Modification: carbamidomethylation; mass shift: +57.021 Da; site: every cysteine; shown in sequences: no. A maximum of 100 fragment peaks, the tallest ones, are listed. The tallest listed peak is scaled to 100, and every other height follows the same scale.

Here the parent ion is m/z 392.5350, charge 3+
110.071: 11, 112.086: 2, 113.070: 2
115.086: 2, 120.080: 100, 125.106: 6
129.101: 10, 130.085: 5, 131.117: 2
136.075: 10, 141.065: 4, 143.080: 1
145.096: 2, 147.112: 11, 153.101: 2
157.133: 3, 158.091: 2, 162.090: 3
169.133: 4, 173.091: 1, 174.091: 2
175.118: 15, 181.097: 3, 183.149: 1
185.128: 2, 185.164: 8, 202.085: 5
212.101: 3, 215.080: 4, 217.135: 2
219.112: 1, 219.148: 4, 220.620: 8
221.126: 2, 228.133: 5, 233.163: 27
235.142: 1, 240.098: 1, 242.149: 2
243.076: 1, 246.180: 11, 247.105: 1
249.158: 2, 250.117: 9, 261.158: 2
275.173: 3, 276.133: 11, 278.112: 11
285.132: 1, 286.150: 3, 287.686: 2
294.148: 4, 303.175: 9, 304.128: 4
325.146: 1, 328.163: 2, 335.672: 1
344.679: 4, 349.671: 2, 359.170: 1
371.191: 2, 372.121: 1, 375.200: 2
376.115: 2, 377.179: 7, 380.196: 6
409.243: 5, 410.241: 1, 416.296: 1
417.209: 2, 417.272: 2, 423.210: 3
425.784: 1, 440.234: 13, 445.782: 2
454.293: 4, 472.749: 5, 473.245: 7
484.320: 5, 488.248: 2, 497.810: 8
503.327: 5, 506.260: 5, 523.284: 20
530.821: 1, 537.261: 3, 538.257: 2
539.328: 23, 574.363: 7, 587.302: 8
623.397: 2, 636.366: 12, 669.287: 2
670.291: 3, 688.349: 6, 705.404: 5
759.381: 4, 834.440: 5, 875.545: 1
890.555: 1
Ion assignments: {"y1+ +R": 175.118, "y2+ +Q": 303.175, "y3+ +H": 440.234, "y3++": 220.620, "y4+ +F": 587.302, "y5+ +T": 688.349, "y5++": 344.679, "y6+ +A": 759.381, "y6++": 380.196, "b2+ +GT[Dehydrated]": 141.065, "b3+ +Y": 304.128, "b4+ +L": 417.209, "b5+ +A": 488.248, "y1-NH3+": 158.091, "y2-NH3+": 286.150, "y3-NH3+": 423.210, "y5-H2O++": 335.672, "y6-H2O++": 371.191, "a2+": 113.070, "a3+": 276.133, "internal-AT-CO": 145.096, "internal-LA-CO": 157.133, "internal-AT": 173.091, "internal-LA": 185.128, "internal-T[Dehydrated]Y-CO": 219.112, "internal-T[Dehydrated]Y": 247.105, "internal-FH": 285.132, "immonium H": 110.071, "immonium R-NH3": 112.086, "immonium F": 120.080, "immonium Y": 136.075}
Likeliest peptide: GT[Dehydrated]YLATFHQR
Conf.: high
Alternative assignments: none in contention
Modified residues: dehydration on T2 | Calculated monoisotopic mass: 1174.5883 Da | Intensity explained: 43% | Cleavages seen: 8 of 9 | Protein match: Eukaryotic translation initiation factor 3 subunit B (EIF3B, P55884) | Neutral mass: 1174.583 Da | Stretches of unproven order: G1-T2

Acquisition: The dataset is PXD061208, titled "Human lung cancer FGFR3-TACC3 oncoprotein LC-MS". Species sampled: Homo sapiens. The study looks for interaction partners that may mediate oncogenesis driven by the FGFR3-TACC3 fusion in lung cancer. FLAG immunoprecipitates from A549 cells expressing FGFR3 or one of two FGFR3-TACC3 fusion variants (FTS, FTL) were analysed by label-free quantitative proteomics. Experimental condition: strain: A549; material: cell lysate immunoprecipitate; extract: anti-FLAG immunoprecipitation. The digesting enzyme was trypsin. The mass spectrometer used was Orbitrap Exploris 480, with HCD as the fragmentation method.